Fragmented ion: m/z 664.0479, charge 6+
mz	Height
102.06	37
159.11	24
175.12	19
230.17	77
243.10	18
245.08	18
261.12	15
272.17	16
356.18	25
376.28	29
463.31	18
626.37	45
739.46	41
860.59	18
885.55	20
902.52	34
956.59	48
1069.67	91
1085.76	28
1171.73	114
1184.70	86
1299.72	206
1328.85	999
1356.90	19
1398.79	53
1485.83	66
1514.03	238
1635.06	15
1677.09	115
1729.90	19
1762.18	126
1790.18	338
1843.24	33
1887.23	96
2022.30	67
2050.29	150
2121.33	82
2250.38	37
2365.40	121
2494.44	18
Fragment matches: E immonium at 102.06, y1+ at 175.12, whole tag at 230.17, int. ED at 245.08, int. PY at 261.12, y2+ at 272.17, y5+ at 885.55, y6+ at 956.59, y7+ at 1069.67, y8+ at 1184.70, y9+ at 1299.72, y10+ at 1398.79, y11+ at 1485.83, b5+ at 1514.03, b6+ at 1677.09, y13+ at 1729.90, a7+ at 1762.18, b7+ at 1790.18, b8+ at 1887.23, a9+ at 2022.30, b9+ at 2050.29, b10+ at 2121.33, b11+ at 2250.38, b12+ at 2365.40, b13+ at 2494.44
Assignment: (tmt)-K(tmt)K(tmt)K(tmt)PDYLPYAEDESVDDLAQQK(tmt)PR (firm)
Calculated mass: 3978.2440 Da | Mass error: -0.1 ppm | Protein's organism: Homo sapiens | Order not shown by the fragments: K1-D5, Q20-K22

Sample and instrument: This sample is of Homo sapiens origin. Conditions of this sample: strain: iPSC line with NKX2-1 GFP and SFTPC tdTomato reporters; material: iPSC-derived alveolar epithelial type 2 cells; genotype: doxycycline-inducible KRAS G12D in AAVS1; extract: whole proteome; tmt mix: doxycycline vs vehicle. The protein sample was treated with trypsin for digestion. Mass spectrometer: Q Exactive HF-X. Note that fragments of known charge are reported as if singly charged.